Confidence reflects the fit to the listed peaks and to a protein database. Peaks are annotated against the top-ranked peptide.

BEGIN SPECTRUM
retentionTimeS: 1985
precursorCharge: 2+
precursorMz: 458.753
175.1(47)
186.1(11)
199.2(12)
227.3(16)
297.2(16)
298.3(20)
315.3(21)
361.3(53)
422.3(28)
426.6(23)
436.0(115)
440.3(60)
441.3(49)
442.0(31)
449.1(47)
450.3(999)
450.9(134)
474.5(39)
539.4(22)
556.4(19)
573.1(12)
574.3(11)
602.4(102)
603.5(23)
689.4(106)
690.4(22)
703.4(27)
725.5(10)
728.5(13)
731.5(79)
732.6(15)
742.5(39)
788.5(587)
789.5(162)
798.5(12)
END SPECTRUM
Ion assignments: y(1) +R 175.1; y(2) +W 361.3; y(3) +L 474.5; y(4) +Q 602.4; y(5) +E 731.5; y(6) +G 788.5; b(3) +KGE 315.3; b(5) +QL 556.4; b(6) +W 742.5; b(3)-H2O 297.2; b(5)-NH3 539.4; y(4)+i 603.5; y(5)+i 732.6; y(6)+i 789.5
Proposed sequence: KGEQLWR
Estimated probability: 99%
Runners-up: none in contention
Modifications: none
Molecular formula: C41H65N13O11
Monoisotopic mass: 915.4926 Da
Share of listed intensity explained: 41%
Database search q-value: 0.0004
Observed mass: 915.491 Da

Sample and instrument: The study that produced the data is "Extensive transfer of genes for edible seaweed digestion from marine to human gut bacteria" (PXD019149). The sample analysed here came from Bacteroides thetaiotaomicron. Conditions of this sample: strain: 3731. Proteolysis was carried out with trypsin. Acquired on LTQ Orbitrap Classic with CID. Fragment tolerance: 0.5 m/z.